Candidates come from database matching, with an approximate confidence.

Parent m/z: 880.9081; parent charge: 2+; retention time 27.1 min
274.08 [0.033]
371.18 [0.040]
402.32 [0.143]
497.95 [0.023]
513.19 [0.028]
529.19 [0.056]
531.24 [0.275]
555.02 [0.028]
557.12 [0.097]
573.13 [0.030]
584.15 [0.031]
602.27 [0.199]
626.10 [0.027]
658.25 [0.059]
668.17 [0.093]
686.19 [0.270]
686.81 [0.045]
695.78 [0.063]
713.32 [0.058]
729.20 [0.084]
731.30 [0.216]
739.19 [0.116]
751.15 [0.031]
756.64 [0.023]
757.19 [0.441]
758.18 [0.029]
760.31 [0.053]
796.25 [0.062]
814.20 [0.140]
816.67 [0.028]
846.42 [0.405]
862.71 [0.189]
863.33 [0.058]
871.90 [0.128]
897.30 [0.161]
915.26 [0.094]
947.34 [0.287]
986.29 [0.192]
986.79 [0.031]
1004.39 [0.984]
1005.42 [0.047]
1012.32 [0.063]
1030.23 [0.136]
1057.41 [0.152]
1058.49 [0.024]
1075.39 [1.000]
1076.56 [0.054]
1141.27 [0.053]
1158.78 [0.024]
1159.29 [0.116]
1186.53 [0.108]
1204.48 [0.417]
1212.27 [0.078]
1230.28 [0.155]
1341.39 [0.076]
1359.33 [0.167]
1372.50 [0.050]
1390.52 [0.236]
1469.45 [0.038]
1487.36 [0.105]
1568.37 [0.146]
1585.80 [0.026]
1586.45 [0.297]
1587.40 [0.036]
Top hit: AGIEWEAGTDEAEQVR
Probability: 0.99
Competing matches: none
Modifications: none | Elemental formula: C74H113N21O29 | Calculated mass: 1759.8013 Da | Mass error: +0.2 ppm | Intensity explained: 92% | Cleavages seen: 13 of 15 | Taxon: Halobacterium salinarum | Observed mass: 1759.802 Da | Order not fixed by the main ion series: A1-I3
Identified fragments: 274.08 is y2, 402.32 is y3, 531.24 is y4, 602.27 is y5, 731.30 is y6, 846.42 is y7, 947.34 is y8, 1004.39 is y9, 1075.39 is y10, 1204.48 is y11, 1390.52 is y12, 695.78 is y12 2+, 760.31 is y13 2+, 371.18 is b4, 557.12 is b5, 686.19 is b6, 757.19 is b7, 814.20 is b8, 915.26 is b9, 1030.23 is b10, 1159.29 is b11, 1230.28 is b12, 1359.33 is b13, 1487.36 is b14, 1586.45 is b15, 513.19 is y4-H2O, 584.15 is y5-H2O, 713.32 is y6-H2O, 986.29 is y9-H2O, 1057.41 is y10-H2O, 1186.53 is y11-H2O, 1372.50 is y12-H2O, 686.81 is y12-H2O 2+, 668.17 is b6-H2O, 739.19 is b7-H2O, 796.25 is b8-H2O, 897.30 is b9-H2O, 1012.32 is b10-H2O, 1141.27 is b11-H2O, 1212.27 is b12-H2O, 1341.39 is b13-H2O, 1469.45 is b14-H2O, 529.19 is a5, 658.25 is a6, 729.20 is a7, 871.90 is parent-H2O 2+, 758.18 is b7 isotope, 1005.42 is y9 isotope, 1076.56 is y10 isotope, 1587.40 is b15 isotope

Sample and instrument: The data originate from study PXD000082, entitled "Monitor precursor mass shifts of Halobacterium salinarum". Species in the dataset: Halobacterium salinarum and Homo sapiens. The sample: strain: NRC-1; material: gas vesicle-depleted cell lysate; medium: complex Halobacterium medium with trace metals (CM+). The peptides come from proteins digested with trypsin. Spectra were acquired by CID fragmentation; the instrument was LTQ Orbitrap. Fragment masses are of low resolution, good to about 0.5 m/z.